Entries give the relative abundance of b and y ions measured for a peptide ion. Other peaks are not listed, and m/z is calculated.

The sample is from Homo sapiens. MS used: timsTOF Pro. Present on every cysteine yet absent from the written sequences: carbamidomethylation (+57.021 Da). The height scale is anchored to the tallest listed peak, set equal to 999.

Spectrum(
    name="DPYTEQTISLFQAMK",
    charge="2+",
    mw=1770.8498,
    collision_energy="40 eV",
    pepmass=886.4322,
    mz_values=np.array([376.150, 477.198, 606.241, 624.317, 734.299, 737.401, 824.433, 937.518, 1035.463, 1038.565, 1148.547, 1166.624, 1295.666, 1423.674]),
    intensity_values=np.array([565, 573, 500, 467, 999, 770, 516, 393, 369, 442, 336, 287, 377, 450]),
    annotation=["b(3)+", "b(4)+", "b(5)+", "y(5)+", "b(6)+", "y(6)+", "y(7)+", "y(8)+", "b(9)+", "y(9)+", "b(10)+", "y(10)+", "y(11)+", "b(12)+"]
)

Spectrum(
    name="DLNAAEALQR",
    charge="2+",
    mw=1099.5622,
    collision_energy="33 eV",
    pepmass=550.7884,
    mz_values=np.array([303.178, 343.161, 414.198, 416.262, 487.299, 616.341, 685.315, 687.378, 758.416, 872.458]),
    intensity_values=np.array([648, 555, 602, 485, 999, 438, 403, 678, 456, 461]),
    annotation=["y(2)+", "b(3)+", "b(4)+", "y(3)+", "y(4)+", "y(5)+", "b(7)+", "y(6)+", "y(7)+", "y(8)+"]
)

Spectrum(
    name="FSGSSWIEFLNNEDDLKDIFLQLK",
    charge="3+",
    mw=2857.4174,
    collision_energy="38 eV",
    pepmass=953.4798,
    mz_values=np.array([292.129, 466.193, 648.408, 652.273, 765.357, 894.399, 983.020, 1047.541, 1104.083]),
    intensity_values=np.array([441, 367, 279, 999, 132, 580, 536, 779, 816]),
    annotation=["b(3)+", "b(5)+", "y(5)+", "b(6)+", "b(7)+", "b(8)+", "y(16)++", "y(17)++", "y(18)++"]
)

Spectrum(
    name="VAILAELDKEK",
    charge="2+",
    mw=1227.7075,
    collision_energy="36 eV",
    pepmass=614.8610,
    mz_values=np.array([284.197, 397.281, 404.250, 468.318, 519.277, 597.361, 632.361, 761.404, 832.441, 945.525, 1058.609, 1129.646]),
    intensity_values=np.array([684, 675, 675, 592, 629, 870, 740, 583, 999, 870, 83, 888]),
    annotation=["b(3)+", "b(4)+", "y(3)+", "b(5)+", "y(4)+", "b(6)+", "y(5)+", "y(6)+", "y(7)+", "y(8)+", "y(9)+", "y(10)+"]
)

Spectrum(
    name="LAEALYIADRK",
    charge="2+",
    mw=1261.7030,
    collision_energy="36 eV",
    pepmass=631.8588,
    mz_values=np.array([314.171, 385.208, 418.241, 489.278, 498.292, 602.362, 661.356, 765.425, 878.509, 949.547, 1078.589, 1149.626]),
    intensity_values=np.array([288, 130, 145, 572, 104, 999, 247, 809, 322, 689, 187, 187]),
    annotation=["b(3)+", "b(4)+", "y(3)+", "y(4)+", "b(5)+", "y(5)+", "b(6)+", "y(6)+", "y(7)+", "y(8)+", "y(9)+", "y(10)+"]
)

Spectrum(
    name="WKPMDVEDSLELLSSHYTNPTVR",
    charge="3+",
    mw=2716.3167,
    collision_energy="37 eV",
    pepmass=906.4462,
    mz_values=np.array([315.182, 658.302, 665.803, 687.378, 758.891, 934.448, 1030.518, 1088.472, 1123.525, 1153.552, 1161.565, 1202.078]),
    intensity_values=np.array([999, 596, 730, 298, 561, 391, 129, 240, 427, 421, 251, 666]),
    annotation=["b(2)+", "b(5)+", "b(11)++", "y(6)+", "y(13)++", "b(16)++", "y(18)++", "b(9)+", "b(19)++", "y(20)++", "y(10)+", "y(21)++"]
)

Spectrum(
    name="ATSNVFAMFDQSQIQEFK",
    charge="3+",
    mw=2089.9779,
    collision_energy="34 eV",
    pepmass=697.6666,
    mz_values=np.array([423.224, 473.235, 551.282, 620.304, 664.366, 691.341, 792.425, 809.882, 822.381, 879.457, 1007.516, 1269.611, 1400.651]),
    intensity_values=np.array([887, 715, 999, 241, 594, 456, 525, 396, 896, 439, 525, 431, 542]),
    annotation=["y(3)+", "b(5)+", "y(4)+", "b(6)+", "y(5)+", "b(7)+", "y(6)+", "y(13)++", "b(8)+", "y(7)+", "y(8)+", "y(10)+", "y(11)+"]
)

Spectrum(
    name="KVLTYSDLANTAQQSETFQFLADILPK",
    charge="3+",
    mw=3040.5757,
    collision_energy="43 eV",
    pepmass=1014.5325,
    mz_values=np.array([357.250, 585.361, 605.366, 656.398, 767.399, 769.482, 807.425, 810.915, 882.962, 916.550, 920.509, 925.960, 991.546, 1044.609, 1105.589, 1118.086, 1277.674, 1286.632, 1292.725, 1300.648, 1405.732]),
    intensity_values=np.array([745, 270, 547, 71, 452, 87, 563, 380, 999, 230, 349, 507, 143, 491, 333, 380, 721, 531, 357, 341, 507]),
    annotation=["y(3)+", "y(5)+", "b(5)+", "y(6)+", "b(14)++", "y(7)+", "b(7)+", "b(15)++", "y(15)++", "y(8)+", "b(8)+", "b(17)++", "b(9)+", "y(9)+", "b(10)+", "y(20)++", "b(12)+", "b(23)++", "y(11)+", "y(23)++", "b(13)+"]
)

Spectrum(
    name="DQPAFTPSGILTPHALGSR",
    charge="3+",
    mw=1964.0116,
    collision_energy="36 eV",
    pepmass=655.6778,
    mz_values=np.array([320.680, 503.294, 561.325, 604.841, 653.367, 737.405, 838.453, 861.470, 951.537, 1121.643, 1208.675, 1305.727]),
    intensity_values=np.array([927, 587, 814, 917, 999, 824, 319, 453, 402, 525, 896, 979]),
    annotation=["y(6)++", "y(5)+", "y(11)++", "y(12)++", "y(13)++", "y(7)+", "y(8)+", "y(17)++", "y(9)+", "y(11)+", "y(12)+", "y(13)+"]
)

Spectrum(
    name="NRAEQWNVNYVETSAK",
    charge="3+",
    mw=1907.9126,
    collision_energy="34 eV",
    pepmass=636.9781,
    mz_values=np.array([305.182, 342.188, 406.230, 450.210, 471.231, 499.744, 535.272, 599.290, 634.341, 784.373, 785.369, 797.404, 899.412, 911.447, 998.480, 1010.515]),
    intensity_values=np.array([232, 679, 452, 999, 591, 289, 459, 270, 597, 327, 402, 207, 534, 609, 377, 308]),
    annotation=["y(3)+", "b(3)+", "y(4)+", "b(7)++", "b(4)+", "b(8)++", "y(5)+", "b(5)+", "y(6)+", "y(13)++", "b(6)+", "y(7)+", "b(7)+", "y(8)+", "b(8)+", "y(9)+"]
)

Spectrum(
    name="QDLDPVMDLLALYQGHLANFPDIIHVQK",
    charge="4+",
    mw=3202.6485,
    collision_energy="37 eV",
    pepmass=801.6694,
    mz_values=np.array([357.177, 472.204, 475.277, 511.299, 569.257, 624.383, 668.325, 737.467, 794.933, 852.494, 858.963, 914.392, 940.494, 949.547, 997.036, 1027.476, 1032.555, 1054.528, 1128.062, 1210.658, 1268.673, 1366.733]),
    intensity_values=np.array([398, 453, 983, 601, 320, 554, 484, 164, 593, 523, 460, 476, 500, 734, 999, 382, 734, 570, 219, 539, 819, 874]),
    annotation=["b(3)+", "b(4)+", "y(8)++", "y(4)+", "b(5)+", "y(5)+", "b(6)+", "y(6)+", "y(14)++", "y(7)+", "y(15)++", "b(8)+", "y(16)++", "y(8)+", "y(17)++", "b(9)+", "y(18)++", "b(19)++", "b(20)++", "y(10)+", "y(22)++", "y(24)++"]
)

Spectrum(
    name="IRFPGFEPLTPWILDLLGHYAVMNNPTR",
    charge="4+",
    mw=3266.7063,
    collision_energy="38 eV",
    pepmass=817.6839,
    mz_values=np.array([270.192, 424.227, 472.753, 579.819, 601.790, 628.345, 686.843, 718.404, 732.346, 743.385, 800.899, 831.414, 834.469, 847.446, 857.441, 902.451, 913.983, 1055.549, 1057.583, 1065.515, 1106.073, 1158.631, 1259.595]),
    intensity_values=np.array([864, 706, 682, 761, 293, 848, 880, 880, 563, 642, 999, 389, 547, 809, 531, 460, 833, 547, 95, 721, 824, 166, 365]),
    annotation=["b(2)+", "b(7)++", "b(8)++", "b(10)++", "y(10)++", "b(11)++", "y(12)++", "b(6)+", "y(6)+", "y(13)++", "y(14)++", "y(7)+", "b(14)++", "b(7)+", "y(15)++", "y(8)+", "y(16)++", "y(18)++", "b(9)+", "y(9)+", "y(19)++", "b(10)+", "y(11)+"]
)